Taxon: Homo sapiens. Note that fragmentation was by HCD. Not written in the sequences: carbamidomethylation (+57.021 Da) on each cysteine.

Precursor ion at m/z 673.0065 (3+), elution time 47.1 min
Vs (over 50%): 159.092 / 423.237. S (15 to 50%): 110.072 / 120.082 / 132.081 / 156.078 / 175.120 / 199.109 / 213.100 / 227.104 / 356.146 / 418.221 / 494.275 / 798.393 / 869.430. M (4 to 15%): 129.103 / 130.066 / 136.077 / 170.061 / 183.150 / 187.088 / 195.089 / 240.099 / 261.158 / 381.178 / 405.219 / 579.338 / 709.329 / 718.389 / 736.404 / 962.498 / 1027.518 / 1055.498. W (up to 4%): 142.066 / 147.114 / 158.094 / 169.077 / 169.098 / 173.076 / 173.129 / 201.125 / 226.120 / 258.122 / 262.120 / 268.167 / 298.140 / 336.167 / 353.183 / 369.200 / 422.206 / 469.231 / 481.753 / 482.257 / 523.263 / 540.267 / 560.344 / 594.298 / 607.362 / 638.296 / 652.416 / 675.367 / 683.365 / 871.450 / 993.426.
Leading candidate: RFNPPADAWPQ[Deamidated]ELAPIGH, probability 99%
Molecular formula: C93H133N25O26
Mass error: +6.1 ppm
Intensity explained: 70%
Cleavages seen: 11 of 17
Protein's organism: Homo sapiens
Observed mass: 2015.998 Da
Stretches of unproven order: R1-N3, P4-A6, P10-Q11, P15-I16
What each peak is: 110.072 = H immonium | 120.082 = F immonium | 156.078 = y1 | 159.092 = W immonium | 169.098 = int PA | 195.089 = y2-H2O | 199.109 = int PQ[Deamidated]-CO | 213.100 = y2 | 227.104 = int PQ[Deamidated] | 262.120 = int FN | 268.167 = int PIG | 356.146 = int PQ[Deamidated]E | 381.178 = int PPAD | 418.221 = b3 | 423.237 = y4 | 469.231 = int PQ[Deamidated]EL | 481.753 = y9^2+ | 494.275 = y5 | 540.267 = int PQ[Deamidated]ELA | 607.362 = y6 | 638.296 = int PPADAW | 683.365 = b6 | 718.389 = y7-H2O | 736.404 = y7 | 798.393 = b7 | 869.430 = b8 | 962.498 = y9